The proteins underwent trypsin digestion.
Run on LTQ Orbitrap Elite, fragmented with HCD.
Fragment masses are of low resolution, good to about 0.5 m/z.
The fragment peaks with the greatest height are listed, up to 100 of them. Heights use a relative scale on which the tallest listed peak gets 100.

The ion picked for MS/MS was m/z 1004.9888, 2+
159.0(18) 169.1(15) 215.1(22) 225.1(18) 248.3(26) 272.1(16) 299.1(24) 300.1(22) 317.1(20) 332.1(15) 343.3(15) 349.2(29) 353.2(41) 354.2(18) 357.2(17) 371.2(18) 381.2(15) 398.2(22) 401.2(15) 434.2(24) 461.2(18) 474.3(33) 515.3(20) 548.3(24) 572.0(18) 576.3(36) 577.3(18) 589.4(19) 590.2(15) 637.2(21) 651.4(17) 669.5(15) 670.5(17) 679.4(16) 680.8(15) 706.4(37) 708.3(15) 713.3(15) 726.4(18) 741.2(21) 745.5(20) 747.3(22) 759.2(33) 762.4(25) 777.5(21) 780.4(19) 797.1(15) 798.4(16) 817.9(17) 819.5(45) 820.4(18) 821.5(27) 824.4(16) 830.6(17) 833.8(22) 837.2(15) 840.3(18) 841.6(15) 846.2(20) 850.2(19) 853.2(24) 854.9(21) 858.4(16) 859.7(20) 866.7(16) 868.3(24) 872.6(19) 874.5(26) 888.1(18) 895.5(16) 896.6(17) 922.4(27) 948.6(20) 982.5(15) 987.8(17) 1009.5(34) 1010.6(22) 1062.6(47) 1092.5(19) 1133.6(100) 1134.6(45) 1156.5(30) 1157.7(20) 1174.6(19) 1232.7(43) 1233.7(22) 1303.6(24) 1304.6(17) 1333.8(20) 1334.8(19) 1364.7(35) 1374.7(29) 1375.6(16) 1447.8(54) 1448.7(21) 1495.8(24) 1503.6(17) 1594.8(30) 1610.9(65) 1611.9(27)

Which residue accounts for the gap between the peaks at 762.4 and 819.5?
The gap equals 57.1 and corresponds to glycine (G), which has a residue mass of 57.0.

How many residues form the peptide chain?
The peptide is 19 residues long.

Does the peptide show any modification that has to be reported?
No, none.

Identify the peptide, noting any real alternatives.
1. ELGVYNTVANEGWGAVSSR: 0.99

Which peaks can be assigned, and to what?
* 215.1 = a2+
* 225.1 = b2-H2O+
* 349.2 = y3+
* 576.3 = y6+
* 577.3 = y6+ 13C
* 745.5 = y7-NH3+
* 762.4 = y7+
* 777.5 = b7+
* 819.5 = y8+
* 820.4 = y8+ 13C
* 948.6 = y9+
* 1062.6 = y10+
* 1133.6 = y11+
* 1134.6 = y11+ 13C
* 1232.7 = y12+
* 1233.7 = y12+ 13C
* 1333.8 = y13+
* 1334.8 = y13+ 13C
* 1447.8 = y14+
* 1448.7 = y14+ 13C
* 1610.9 = y15+
* 1611.9 = y15+ 13C

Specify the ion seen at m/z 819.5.
The signal at m/z 819.5 corresponds to y8+, namely the last 8 residues (GWGAVSSR), charge 1+.